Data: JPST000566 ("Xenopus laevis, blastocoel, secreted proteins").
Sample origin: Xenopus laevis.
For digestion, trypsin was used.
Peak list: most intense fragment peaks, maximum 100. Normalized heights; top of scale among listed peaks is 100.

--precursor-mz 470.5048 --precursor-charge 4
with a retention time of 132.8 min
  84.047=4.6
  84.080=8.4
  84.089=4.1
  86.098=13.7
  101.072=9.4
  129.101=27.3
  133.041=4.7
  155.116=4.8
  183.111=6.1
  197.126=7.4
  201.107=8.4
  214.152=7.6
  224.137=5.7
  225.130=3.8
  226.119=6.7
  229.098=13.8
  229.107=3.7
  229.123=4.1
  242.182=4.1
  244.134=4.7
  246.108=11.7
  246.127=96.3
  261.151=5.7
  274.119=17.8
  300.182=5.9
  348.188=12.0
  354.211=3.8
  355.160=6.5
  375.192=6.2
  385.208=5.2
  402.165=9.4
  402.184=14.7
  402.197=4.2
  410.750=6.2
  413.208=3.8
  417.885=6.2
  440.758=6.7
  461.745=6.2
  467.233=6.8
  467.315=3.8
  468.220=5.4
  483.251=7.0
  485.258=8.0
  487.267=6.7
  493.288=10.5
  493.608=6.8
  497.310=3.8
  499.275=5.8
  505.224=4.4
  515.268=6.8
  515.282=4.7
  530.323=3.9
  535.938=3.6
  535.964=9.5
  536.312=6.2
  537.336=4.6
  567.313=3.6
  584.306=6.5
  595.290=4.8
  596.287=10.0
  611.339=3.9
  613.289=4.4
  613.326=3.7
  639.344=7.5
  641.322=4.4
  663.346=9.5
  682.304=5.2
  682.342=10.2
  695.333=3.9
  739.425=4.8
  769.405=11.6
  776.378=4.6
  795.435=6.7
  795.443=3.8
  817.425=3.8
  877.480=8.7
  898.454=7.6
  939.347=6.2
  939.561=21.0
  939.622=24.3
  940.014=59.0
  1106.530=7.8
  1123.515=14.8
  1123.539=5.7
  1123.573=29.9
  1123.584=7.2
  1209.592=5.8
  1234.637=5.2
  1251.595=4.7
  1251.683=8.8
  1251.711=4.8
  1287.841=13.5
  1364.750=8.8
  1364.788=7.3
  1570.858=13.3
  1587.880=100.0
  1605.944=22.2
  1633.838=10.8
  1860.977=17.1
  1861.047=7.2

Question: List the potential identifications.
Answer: C[Carbamidomethyl]IQLLKPQEGVQHSNK (confident, 99%)

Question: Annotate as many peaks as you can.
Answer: y14-H2O (1587.880); a2 (246.127); p²⁺ (940.014); y1-H2O (129.101); y14 (1605.944); b2 (274.119); b3 (402.184); immonium L/I (86.098); y3 (348.188); y7 (769.405); y13³⁺ (493.288); y5-NH3 (596.287); y14³⁺ (535.964); immonium Q (101.072); y12 (1364.750); y11 (1251.683); immonium K-NH3 (84.080); y4 (485.258); y10-NH3 (1106.530); y8 (898.454); b4 (515.268); y4-H2O (467.233); a4 (487.267); int PQ (226.119); b10²⁺ (584.306); int PQE (355.160); y10³⁺ (375.192); y11³⁺ (417.885); y10 (1123.539); y2 (261.151); y4-NH3 (468.220); y7²⁺ (385.208); y11-NH3 (1234.637); y5-H2O (595.290); y13²⁺ (739.425); y2-NH3 (244.134); a1 (133.041); immonium E-H2O (84.047); y9-NH3²⁺ (505.224); y5 (613.289); b5-NH3 (611.339); y6-NH3 (695.333); int KPQ (354.211)

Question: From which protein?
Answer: Posterior protein-like (post3.S, A0A1L8EPW3), residues 176 to 191.

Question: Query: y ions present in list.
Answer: y2, y3, y4, y5, y7, y8, y10, y11, y12, y13 and y14.

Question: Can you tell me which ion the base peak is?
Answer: For m/z 1587.880, the assignment is y14-H2O: the last 14 residues (QLLKPQEGVQHSNK), charge 1+ after loss of water.

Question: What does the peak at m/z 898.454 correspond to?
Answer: What appears at m/z 898.454 is y8, namely the last 8 residues (EGVQHSNK), charge 1+.